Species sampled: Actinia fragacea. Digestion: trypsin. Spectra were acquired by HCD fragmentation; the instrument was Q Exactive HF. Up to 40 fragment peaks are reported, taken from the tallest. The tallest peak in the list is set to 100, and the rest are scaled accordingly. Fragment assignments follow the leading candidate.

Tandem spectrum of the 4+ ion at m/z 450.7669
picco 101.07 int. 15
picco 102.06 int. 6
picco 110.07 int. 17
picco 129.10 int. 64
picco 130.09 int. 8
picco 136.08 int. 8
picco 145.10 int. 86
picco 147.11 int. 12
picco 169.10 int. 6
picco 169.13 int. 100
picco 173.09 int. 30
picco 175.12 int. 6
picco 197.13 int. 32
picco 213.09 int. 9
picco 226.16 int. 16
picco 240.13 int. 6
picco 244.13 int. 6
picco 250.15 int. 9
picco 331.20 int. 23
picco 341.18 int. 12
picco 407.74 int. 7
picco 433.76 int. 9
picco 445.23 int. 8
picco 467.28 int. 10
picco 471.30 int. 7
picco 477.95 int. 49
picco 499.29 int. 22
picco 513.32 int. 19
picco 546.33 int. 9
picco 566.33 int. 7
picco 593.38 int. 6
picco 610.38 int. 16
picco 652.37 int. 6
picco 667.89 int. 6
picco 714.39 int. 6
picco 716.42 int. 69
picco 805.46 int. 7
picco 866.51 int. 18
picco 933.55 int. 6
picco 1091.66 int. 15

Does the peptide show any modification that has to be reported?
Nope.

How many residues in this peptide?
A total of 18 residues.

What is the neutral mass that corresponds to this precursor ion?
1799.038 Da, i.e. (m/z − 1.00728) × 4.

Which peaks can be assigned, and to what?
147.11 (y1); 331.20 (y3); 499.29 (y5); 250.15 (y5(2+)); 866.51 (y9); 433.76 (y9(2+)); 1091.66 (y11); 546.33 (y11(2+)); 610.38 (y12(2+)); 667.89 (y13(2+)); 716.42 (y14(2+)); 477.95 (y14(3+)); 407.74 (y16(4+)); 173.09 (b2); 129.10 (y1-H2O); 130.09 (y1-NH3); 145.10 (a2); 169.10 (int(AP)); 169.13 (int(PV-CO)); 197.13 (int(PV)); 213.09 (int(PD)); 226.16 (int(KP)); 240.13 (int(PAA)); 244.13 (int(DK)); 341.18 (int(PDK)); 566.33 (int(PDKPK)); 593.38 (int(PKPAAK))

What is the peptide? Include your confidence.
TAPVPDKPKPAAKPAPSK (prob. 99%)